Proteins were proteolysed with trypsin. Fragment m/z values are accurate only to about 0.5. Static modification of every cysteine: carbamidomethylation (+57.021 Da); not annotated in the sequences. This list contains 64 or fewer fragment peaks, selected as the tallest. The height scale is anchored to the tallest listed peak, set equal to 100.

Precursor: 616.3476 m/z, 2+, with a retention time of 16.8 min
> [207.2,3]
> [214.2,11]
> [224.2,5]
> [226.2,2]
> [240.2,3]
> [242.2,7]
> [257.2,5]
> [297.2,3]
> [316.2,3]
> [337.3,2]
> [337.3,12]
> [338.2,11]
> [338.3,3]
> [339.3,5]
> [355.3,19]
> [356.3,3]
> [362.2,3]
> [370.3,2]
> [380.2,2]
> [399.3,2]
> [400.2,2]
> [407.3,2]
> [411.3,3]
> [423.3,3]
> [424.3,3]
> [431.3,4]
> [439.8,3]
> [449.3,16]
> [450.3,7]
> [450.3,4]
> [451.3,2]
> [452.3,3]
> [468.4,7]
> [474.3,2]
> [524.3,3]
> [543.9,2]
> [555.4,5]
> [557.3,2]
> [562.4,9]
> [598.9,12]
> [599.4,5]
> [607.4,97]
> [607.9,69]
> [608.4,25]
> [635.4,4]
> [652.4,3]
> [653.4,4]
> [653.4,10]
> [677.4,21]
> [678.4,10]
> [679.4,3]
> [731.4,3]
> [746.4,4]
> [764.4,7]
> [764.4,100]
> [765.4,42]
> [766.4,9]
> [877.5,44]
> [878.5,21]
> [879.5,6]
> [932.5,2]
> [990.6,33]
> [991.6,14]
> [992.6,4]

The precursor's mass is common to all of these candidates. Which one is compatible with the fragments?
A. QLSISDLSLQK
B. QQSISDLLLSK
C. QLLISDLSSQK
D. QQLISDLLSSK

Answer: C
Matched b and y ions: 3 for A, 2 for B, 12 for C and 3 for D.

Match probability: 0.99
What each peak is: 362.2: y3, 449.3: y4, 562.4: y5, 677.4: y6, 764.4: y7, 877.5: y8, 990.6: y9, 242.2: b2, 355.3: b3, 468.4: b4, 555.4: b5, 257.2: y2-H2O, 431.3: y4-H2O, 746.4: y7-H2O, 224.2: b2-H2O, 337.3: b3-H2O, 652.4: b6-H2O, 653.4: b6-NH3, 214.2: a2, 607.4: parent-H2O^2, 356.3: b3 13C, 678.4: y6 13C, 765.4: y7 13C, 878.5: y8 13C, 991.6: y9 13C